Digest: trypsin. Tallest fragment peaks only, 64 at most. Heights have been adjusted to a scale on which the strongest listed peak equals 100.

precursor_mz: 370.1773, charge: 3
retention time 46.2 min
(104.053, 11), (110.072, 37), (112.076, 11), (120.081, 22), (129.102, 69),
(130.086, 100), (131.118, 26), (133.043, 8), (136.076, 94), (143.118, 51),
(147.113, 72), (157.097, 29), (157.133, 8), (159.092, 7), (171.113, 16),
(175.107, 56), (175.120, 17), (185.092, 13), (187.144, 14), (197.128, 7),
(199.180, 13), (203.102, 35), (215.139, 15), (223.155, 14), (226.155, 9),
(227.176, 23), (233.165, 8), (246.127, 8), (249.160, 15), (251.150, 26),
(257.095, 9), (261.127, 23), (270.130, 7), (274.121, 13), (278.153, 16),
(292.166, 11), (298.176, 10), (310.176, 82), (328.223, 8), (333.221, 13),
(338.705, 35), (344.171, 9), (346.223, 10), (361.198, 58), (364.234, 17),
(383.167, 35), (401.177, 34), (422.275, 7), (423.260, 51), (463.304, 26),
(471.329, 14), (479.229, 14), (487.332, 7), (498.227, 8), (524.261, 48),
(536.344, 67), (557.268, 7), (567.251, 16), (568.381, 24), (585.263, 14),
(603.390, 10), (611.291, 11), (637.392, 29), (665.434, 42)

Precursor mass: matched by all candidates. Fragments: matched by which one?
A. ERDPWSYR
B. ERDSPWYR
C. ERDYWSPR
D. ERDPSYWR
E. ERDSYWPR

Candidate D.

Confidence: 99%
Marked peaks:
136.076 → immonium Y
159.092 → immonium W
175.120 → y1
344.171 → y2-NH3
361.198 → y2
383.167 → b3-H2O
401.177 → b3
498.227 → b4
524.261 → y3
557.268 → a5
567.251 → b5-H2O
585.263 → b5
611.291 → y4